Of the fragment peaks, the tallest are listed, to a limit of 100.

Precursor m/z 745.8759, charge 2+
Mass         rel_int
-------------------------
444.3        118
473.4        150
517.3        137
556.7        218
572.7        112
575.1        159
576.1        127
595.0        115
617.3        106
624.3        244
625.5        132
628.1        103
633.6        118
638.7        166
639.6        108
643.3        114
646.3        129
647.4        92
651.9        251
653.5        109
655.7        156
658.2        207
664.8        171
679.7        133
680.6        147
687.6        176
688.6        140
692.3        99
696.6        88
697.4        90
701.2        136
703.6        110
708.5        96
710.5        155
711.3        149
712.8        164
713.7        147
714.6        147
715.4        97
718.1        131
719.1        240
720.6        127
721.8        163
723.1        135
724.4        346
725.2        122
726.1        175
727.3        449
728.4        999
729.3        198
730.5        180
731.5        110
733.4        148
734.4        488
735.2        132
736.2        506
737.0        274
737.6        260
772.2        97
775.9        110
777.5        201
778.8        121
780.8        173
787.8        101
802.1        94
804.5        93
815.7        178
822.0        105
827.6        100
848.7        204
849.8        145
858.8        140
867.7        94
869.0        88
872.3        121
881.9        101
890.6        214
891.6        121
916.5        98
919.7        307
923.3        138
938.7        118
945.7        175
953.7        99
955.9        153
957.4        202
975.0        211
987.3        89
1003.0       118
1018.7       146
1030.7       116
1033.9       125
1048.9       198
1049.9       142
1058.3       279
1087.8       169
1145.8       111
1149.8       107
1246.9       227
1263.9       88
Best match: VEITEAAMELGAEK
Assignment confidence: 90%
Modifications: none | Bonds covered: 6 of 13 | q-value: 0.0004 | Protein match: Nucleoid-associated protein (SELMODRAFT_76950, D8QSN0) | Residues: 58-71 | Protein's organism: Selaginella moellendorffii | Neutral mass: 1489.737 Da | Stretches of unproven order: V1-I3, M8-L10, G11-K14
Matched peaks: 572.7 is b5 | 625.5 is b6-H2O | 696.6 is b7-H2O or y13 2+ | 714.6 is b7 | 777.5 is y7 | 827.6 is b8-H2O | 848.7 is y8 | 919.7 is y9 | 1048.9 is y10 | 1049.9 is y10 13C | 1087.8 is b10 | 1149.8 is y11

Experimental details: The sample under study is from Selaginella moellendorffii. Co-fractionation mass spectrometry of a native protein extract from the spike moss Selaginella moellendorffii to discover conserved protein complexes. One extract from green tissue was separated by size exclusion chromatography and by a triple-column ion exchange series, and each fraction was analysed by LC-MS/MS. The sample: run type: fraction series; material: green tissue; extract: native protein extract, size exclusion chromatography; fraction: SEC fraction 06. The sample was digested using trypsin. Data acquired on Orbitrap Fusion Lumos. Expect fragment mass errors of up to 0.5 m/z.